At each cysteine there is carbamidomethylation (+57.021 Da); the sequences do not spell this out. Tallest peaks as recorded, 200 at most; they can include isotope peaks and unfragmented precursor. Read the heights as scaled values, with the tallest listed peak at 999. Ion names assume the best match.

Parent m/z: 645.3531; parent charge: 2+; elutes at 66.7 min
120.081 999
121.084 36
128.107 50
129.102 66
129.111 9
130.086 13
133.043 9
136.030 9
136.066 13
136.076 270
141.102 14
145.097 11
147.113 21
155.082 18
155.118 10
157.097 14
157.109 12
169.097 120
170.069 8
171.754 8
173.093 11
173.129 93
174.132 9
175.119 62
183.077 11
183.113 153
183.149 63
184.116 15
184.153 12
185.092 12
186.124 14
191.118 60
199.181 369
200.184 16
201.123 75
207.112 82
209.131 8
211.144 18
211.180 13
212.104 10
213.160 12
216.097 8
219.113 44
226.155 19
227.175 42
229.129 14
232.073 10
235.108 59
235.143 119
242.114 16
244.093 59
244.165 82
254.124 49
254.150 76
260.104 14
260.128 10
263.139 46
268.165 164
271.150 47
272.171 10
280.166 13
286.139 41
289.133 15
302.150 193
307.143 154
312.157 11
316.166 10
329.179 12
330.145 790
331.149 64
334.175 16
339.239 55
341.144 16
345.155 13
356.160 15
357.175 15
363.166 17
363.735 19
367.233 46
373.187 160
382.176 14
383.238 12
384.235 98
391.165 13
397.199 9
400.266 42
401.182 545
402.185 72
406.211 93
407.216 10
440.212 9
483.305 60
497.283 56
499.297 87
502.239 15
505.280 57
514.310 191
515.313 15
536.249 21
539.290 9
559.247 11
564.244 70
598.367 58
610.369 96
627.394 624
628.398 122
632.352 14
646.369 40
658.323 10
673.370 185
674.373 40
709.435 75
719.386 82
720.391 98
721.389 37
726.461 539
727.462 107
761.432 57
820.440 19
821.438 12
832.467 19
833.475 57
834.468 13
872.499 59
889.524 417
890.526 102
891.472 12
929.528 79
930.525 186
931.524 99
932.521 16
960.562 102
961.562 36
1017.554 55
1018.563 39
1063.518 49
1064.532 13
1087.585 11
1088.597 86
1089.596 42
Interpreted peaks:
147.11 y1 +K
244.17 y2 +P
400.27 y3 +R
514.31 y4 +N
627.39 y5 +L
726.46 y6 +V
363.74 y6^2
889.52 y7 +Y
960.56 y8 +A
183.08 b2 +[Gln->pyro-Glu]-QA
330.15 b3 +F
401.18 b4 +A
564.24 b5 +Y
129.10 y1-H2O
130.09 y1-NH3
226.16 y2-H2O
383.24 y3-NH3
497.28 y4-NH3
610.37 y5-NH3
709.44 y6-NH3
872.50 y7-NH3
155.08 a2
302.15 a3
373.19 a4
536.25 a5
191.12 int. AF-CO
207.11 int. AY-CO
213.16 int. VL
219.11 int. AF
235.11 int. AY
235.14 int. YV-CO
263.14 int. YV
271.15 int. NR
334.18 int. AYV
382.18 int. FAY
384.24 int. LNR
483.31 int. VLNR
120.08 immonium F
136.08 immonium Y
121.08 immonium F isotope
331.15 b3 isotope
402.19 b4 isotope
515.31 y4 isotope
628.40 y5 isotope
727.46 y6 isotope
890.53 y7 isotope
961.56 y8 isotope
Sequence: [Gln->pyro-Glu]-QAFAYVLNRPK - 99%
PTMs: cyclisation to pyroglutamate on the N-terminus | Theoretical neutral mass: 1288.6928 Da | Mass error: -0.9 ppm | Share of listed intensity explained: 63% | Bond coverage: 9 of 10 | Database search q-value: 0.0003 | From protein: Peptide ABC transporter, peptide-binding protein OppA (oppA, Q73NT1) | Position in protein: 306-316 | Residues whose order the peaks leave open: Q1-A2

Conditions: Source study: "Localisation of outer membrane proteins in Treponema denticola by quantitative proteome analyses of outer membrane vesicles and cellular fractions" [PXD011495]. The biological source of the sample is Treponema denticola ATCC 35405. The sample: strain: ATCC 35405. Enzyme: trypsin. The mass spectrometer used for acquisition was Q Exactive.